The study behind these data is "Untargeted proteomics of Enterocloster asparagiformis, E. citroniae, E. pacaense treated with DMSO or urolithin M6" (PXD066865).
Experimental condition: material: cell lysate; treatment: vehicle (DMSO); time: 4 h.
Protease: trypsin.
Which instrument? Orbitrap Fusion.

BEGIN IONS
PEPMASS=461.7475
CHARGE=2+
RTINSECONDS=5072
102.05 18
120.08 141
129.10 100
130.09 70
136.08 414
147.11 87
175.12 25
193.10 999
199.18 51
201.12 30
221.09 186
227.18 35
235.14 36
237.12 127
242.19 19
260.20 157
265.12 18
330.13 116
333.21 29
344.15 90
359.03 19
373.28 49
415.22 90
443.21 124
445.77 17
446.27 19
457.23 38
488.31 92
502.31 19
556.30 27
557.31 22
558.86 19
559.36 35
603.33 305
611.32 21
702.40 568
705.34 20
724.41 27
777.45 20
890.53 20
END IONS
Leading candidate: GYVDDIIK - 0.99
Chemical formula: C42H67N9O14 | Monoisotopic mass: 921.4807 Da | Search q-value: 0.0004 | Neutral mass: 921.480 Da
What each peak is:
- a2, 193.10
- y6, 702.40
- immonium Y, 136.08
- y5, 603.33
- b2, 221.09
- y2, 260.20
- internal-VDDI, 443.21
- internal-VDD, 330.13
- y1-H2O, 129.10
- y4, 488.31
- internal-DDI, 344.15
- y1, 147.11
- y1-NH3, 130.09
- internal-II-CO, 199.18
- y3, 373.28
- internal-DDII, 457.23
- internal-II, 227.18
- y2-H2O, 242.19